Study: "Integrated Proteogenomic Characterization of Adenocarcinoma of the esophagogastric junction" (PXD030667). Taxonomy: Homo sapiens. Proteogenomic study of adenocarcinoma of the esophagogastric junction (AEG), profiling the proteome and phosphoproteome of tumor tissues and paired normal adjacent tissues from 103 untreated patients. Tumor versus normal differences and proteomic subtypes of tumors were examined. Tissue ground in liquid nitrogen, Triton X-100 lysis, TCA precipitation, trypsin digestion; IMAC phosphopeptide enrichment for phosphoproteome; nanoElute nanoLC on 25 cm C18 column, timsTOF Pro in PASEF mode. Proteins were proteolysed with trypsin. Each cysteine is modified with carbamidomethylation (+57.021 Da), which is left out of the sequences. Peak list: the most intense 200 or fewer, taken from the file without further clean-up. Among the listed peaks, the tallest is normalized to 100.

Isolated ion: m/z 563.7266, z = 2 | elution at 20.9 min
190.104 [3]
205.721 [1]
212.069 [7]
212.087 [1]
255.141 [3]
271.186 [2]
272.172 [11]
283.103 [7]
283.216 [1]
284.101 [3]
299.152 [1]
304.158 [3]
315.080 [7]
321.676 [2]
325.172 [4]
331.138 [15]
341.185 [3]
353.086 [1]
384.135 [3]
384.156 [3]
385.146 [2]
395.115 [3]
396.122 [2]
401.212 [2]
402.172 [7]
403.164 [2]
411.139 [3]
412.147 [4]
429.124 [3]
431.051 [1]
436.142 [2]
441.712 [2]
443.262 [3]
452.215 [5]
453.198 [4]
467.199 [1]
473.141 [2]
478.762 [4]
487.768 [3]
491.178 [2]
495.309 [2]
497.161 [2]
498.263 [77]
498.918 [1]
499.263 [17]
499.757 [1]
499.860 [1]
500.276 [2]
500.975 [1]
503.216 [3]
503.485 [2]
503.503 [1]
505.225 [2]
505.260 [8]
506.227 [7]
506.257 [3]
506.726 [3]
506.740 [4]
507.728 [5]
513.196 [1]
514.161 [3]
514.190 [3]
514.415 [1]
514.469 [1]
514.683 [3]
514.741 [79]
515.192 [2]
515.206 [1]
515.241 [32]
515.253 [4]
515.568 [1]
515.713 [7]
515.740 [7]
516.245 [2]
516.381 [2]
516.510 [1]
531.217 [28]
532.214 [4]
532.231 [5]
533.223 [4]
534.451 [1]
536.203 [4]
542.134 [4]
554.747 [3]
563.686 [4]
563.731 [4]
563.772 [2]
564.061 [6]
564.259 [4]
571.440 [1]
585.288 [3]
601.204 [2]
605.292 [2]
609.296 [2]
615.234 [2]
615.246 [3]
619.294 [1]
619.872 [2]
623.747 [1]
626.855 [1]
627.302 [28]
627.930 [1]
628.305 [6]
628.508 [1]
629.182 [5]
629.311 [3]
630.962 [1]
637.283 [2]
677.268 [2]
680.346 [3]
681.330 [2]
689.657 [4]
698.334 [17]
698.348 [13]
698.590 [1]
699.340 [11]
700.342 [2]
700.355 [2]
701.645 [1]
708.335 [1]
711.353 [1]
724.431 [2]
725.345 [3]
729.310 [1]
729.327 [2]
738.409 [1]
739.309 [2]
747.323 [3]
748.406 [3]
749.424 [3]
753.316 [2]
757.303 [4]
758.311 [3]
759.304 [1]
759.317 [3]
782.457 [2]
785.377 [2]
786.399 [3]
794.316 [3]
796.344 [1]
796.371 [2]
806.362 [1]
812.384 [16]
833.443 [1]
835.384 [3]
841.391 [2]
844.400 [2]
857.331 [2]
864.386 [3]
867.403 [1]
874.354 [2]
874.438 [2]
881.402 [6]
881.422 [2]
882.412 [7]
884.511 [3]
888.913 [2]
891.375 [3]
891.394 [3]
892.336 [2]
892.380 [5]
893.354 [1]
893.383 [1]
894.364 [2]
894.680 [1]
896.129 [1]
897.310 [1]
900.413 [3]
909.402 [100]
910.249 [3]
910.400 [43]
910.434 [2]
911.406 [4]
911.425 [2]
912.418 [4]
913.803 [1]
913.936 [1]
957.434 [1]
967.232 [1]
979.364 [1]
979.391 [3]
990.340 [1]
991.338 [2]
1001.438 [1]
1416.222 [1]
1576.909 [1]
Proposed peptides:
#1 FS[Phospho]NAEPEPR: 99%
PTMs: phosphorylation on S2; Calculated mass: 1125.4492 Da; Error: -9.4 ppm; Explained intensity: 43%; Bond coverage: 7 of 8; Source protein: Septin-8 (SEPTIN8, Q92599); Protein positions: 9-17; Protein's organism: Homo sapiens; Residues the ladder does not order: P8-R9
Fragment matches: 272.172 y2, 401.212 y3, 498.263 y4, 627.302 y5, 698.348 y6, 812.384 y7, 979.391 y8, 315.080 b2, 429.124 b3, 255.141 y2-NH3, 609.296 y5-H2O, 680.346 y6-H2O, 681.330 y6-NH3, 881.402 y8-H3PO4, 331.138 b3-H3PO4, 402.172 b4-H3PO4, 531.217 b5-H3PO4, 757.303 b7-H3PO4, 514.741 prec-H3PO4++, 563.731 prec++, 353.086 int(S[Phospho]NA), 453.198 int(EPEP), 499.263 y4 isotope, 515.241 prec-H3PO4++ isotope, 628.305 y5 isotope, 629.311 y5 2nd isotope, 758.311 b7-H3PO4 isotope, 759.317 b7-H3PO4 2nd isotope, 882.412 y8-H3PO4 isotope